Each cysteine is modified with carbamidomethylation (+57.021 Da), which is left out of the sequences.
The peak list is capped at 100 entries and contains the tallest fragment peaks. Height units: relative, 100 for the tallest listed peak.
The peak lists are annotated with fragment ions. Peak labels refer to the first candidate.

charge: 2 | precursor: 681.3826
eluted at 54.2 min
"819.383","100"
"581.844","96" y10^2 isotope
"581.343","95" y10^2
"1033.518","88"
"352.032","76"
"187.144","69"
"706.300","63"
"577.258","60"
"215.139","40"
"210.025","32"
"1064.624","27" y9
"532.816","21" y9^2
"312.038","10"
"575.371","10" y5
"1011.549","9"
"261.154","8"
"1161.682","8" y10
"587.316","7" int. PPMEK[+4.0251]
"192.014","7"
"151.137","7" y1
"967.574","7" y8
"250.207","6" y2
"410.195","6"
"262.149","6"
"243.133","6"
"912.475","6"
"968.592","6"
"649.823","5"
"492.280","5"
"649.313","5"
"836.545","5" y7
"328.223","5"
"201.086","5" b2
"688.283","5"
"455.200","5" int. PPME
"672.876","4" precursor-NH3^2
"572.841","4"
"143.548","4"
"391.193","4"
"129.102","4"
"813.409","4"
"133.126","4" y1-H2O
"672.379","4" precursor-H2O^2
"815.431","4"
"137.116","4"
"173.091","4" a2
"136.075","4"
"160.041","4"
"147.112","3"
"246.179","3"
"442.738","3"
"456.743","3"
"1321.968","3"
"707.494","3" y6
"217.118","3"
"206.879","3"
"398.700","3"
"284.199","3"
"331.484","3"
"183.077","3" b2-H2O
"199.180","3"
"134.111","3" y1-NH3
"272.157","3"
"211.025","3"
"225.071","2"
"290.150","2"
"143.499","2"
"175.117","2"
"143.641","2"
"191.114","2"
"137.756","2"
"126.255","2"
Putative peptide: EAPPMEK[+4.0251]PEVVK[+4.0251]
Confidence: confident
Chemical formula: C60H92[2H]8N14O19S
Theoretical neutral mass: 1360.7512 Da
Precursor error: -0.4 ppm
From protein: Small ribosomal subunit protein uS19 (RPS15, P62841)
Neutral mass: 1360.751 Da
Stretches of unproven order: E1-A2, P8-V10

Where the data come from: The sample analysed here came from Homo sapiens. Experimental condition: strain: HEK293T; material: cells; extract: FLAG pull-down of PP7-tagged RNA. Cleavage enzyme: trypsin. Measured on Orbitrap Fusion (HCD).